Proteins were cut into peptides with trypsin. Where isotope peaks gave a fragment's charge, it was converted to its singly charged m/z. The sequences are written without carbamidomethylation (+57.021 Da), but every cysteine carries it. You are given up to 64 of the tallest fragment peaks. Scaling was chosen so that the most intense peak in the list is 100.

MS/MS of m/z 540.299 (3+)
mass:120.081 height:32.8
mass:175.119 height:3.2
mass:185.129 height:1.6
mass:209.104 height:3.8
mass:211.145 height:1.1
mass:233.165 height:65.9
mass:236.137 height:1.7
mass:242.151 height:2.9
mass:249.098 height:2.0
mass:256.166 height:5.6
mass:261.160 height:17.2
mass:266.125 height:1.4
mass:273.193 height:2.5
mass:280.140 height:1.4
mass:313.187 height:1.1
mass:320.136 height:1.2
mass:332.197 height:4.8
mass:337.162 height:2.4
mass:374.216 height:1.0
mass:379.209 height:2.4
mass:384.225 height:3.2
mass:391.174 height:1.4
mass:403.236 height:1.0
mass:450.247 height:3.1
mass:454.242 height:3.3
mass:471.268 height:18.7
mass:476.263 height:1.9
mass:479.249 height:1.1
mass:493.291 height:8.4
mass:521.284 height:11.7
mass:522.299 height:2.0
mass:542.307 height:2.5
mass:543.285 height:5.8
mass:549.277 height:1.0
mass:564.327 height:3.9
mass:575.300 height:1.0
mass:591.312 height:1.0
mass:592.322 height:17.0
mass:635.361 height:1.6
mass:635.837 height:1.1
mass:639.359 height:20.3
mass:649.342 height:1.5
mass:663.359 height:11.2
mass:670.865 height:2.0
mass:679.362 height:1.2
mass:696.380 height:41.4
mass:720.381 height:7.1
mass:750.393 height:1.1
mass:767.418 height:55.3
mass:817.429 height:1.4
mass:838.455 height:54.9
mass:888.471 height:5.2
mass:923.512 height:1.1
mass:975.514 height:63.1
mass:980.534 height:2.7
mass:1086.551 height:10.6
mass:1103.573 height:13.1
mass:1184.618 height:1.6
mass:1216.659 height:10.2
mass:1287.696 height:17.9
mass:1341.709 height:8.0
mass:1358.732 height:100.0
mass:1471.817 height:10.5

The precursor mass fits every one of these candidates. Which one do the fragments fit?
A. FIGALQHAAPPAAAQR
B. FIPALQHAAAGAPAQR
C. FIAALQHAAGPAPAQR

Choose C, FIAALQHAAGPAPAQR. The number of matched b and y ions is 7 for A, 8 for B and 20 for C.

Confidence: confident, 99%
Assignments:
175.119 → y1
374.216 → y3
471.268 → y4
236.137 → y4(2+)
542.307 → y5
639.359 → y6
696.380 → y7
767.418 → y8
838.455 → y9
975.514 → y10
1103.573 → y11
1216.659 → y12
1287.696 → y13
1358.732 → y14
1471.817 → y15
261.160 → b2
332.197 → b3
403.236 → b4
923.512 → b9
980.534 → b10
454.242 → y4-NH3
750.393 → y8-NH3
1086.551 → y11-NH3
635.837 → y13-NH3(2+)
1341.709 → y14-NH3
233.165 → a2
185.129 → int. IA
209.104 → int. HA
242.151 → int. LQ
256.166 → int. IAA
266.125 → int. QH
280.140 → int. HAA
313.187 → int. ALQ
337.162 → int. QHA
379.209 → int. LQH
384.225 → int. AALQ
450.247 → int. ALQH
120.081 → imm. F